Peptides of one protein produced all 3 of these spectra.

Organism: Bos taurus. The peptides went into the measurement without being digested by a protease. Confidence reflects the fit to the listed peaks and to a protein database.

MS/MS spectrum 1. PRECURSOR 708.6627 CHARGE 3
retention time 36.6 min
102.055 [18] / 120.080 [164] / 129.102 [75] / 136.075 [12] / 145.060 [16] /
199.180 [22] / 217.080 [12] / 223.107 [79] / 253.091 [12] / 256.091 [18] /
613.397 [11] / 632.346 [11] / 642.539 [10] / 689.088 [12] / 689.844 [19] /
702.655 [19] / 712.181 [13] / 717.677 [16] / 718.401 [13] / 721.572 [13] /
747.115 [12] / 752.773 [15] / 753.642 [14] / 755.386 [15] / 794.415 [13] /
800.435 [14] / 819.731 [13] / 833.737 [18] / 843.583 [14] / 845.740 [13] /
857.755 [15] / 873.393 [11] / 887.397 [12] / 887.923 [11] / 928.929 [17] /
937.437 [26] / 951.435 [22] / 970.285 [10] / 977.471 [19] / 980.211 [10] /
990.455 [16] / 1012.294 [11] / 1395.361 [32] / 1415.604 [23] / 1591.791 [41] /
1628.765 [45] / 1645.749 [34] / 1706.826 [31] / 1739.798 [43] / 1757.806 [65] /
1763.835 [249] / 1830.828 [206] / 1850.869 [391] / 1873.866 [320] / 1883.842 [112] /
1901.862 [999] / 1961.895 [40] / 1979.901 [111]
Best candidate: GSESGDNVRSSAGAVRDAGGAFG
Assignment confidence: confident
What each peak is: [(102.055, "immonium E"), (120.080, "immonium F"), (145.060, "b2+"), (217.080, "internal SE"), (223.107, "y2+"), (256.091, "b3-H2O+"), (689.844, "y15++"), (702.655, "precursor-H2O+++"), (887.397, "b19++"), (951.435, "b21++"), (977.471, "y11+"), (990.455, "y21++"), (1591.791, "y17+"), (1645.749, "b17+"), (1706.826, "y18+"), (1763.835, "y19+"), (1830.828, "b20+"), (1850.869, "y20+"), (1873.866, "a21+"), (1883.842, "b21-H2O+"), (1901.862, "b21+"), (1961.895, "y21-H2O+"), (1979.901, "y21+")]

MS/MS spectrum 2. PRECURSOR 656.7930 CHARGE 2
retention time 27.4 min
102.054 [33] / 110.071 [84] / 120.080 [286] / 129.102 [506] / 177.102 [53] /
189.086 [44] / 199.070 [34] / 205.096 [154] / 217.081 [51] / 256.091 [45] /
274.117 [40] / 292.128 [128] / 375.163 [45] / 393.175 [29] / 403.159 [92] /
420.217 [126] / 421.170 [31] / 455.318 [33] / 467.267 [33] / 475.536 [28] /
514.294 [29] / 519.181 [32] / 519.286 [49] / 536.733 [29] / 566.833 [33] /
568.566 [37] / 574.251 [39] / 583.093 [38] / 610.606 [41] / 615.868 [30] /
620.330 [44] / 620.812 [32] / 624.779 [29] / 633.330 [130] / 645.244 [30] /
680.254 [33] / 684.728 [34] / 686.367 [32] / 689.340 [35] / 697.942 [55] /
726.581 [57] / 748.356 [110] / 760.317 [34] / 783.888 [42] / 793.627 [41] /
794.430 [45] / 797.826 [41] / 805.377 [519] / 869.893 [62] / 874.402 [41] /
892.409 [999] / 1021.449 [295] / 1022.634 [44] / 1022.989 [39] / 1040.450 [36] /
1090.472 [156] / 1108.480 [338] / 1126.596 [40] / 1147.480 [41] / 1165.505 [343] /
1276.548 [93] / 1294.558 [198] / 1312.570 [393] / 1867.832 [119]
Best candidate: FGSESGDNVRSSA
Assignment confidence: confident
What each peak is: [(102.054, "immonium E"), (120.080, "immonium F"), (177.102, "a2+"), (189.086, "internal SE-CO"), (199.070, "internal SE-H2O"), (205.096, "b2+"), (217.081, "internal SE"), (274.117, "b3-H2O+"), (292.128, "b3+"), (393.175, "a4+"), (403.159, "b4-H2O+"), (420.217, "y4+"), (421.170, "b4+"), (519.286, "y5+"), (574.251, "y12-H2O++"), (633.330, "y6+"), (680.254, "b7+"), (748.356, "y7+"), (805.377, "y8+"), (874.402, "y9-H2O+"), (892.409, "y9+"), (1021.449, "y10+"), (1090.472, "y11-H2O+"), (1108.480, "y11+"), (1165.505, "y12+"), (1312.570, "precursor+")]

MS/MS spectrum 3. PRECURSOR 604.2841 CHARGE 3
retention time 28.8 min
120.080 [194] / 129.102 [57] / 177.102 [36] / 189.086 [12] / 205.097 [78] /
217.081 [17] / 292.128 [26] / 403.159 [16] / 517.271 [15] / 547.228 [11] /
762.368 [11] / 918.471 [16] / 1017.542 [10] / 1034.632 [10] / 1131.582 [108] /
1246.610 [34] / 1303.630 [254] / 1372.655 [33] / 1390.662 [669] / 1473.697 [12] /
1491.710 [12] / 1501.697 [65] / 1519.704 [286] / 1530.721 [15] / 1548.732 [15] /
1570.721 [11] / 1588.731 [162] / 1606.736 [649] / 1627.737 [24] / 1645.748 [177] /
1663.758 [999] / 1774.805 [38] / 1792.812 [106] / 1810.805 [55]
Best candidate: FGSESGDNVRSSAGAVRD
Assignment confidence: confident
What each peak is: [(120.080, "immonium F"), (177.102, "a2+"), (189.086, "internal SE-CO"), (205.097, "b2+"), (217.081, "internal SE"), (292.128, "b3+"), (403.159, "b4-H2O+"), (517.271, "y5+"), (762.368, "y8+"), (918.471, "y9+"), (1017.542, "y10+"), (1131.582, "y11+"), (1246.610, "y12+"), (1303.630, "y13+"), (1372.655, "y14-H2O+"), (1390.662, "y14+"), (1501.697, "y15-H2O+"), (1519.704, "y15+"), (1588.731, "y16-H2O+"), (1606.736, "y16+"), (1645.748, "y17-H2O+"), (1663.758, "y17+")]

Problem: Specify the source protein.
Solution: ATPase inhibitor, mitochondrial (ATP5IF1, P01096).

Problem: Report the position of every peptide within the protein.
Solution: FGSESGDNVRSSA (25-37), FGSESGDNVRSSAGAVRD (25-42), GSESGDNVRSSAGAVRDAGGAFG (26-48).

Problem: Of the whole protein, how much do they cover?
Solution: The peptides cover 24 of the 109 residues, i.e. 22%.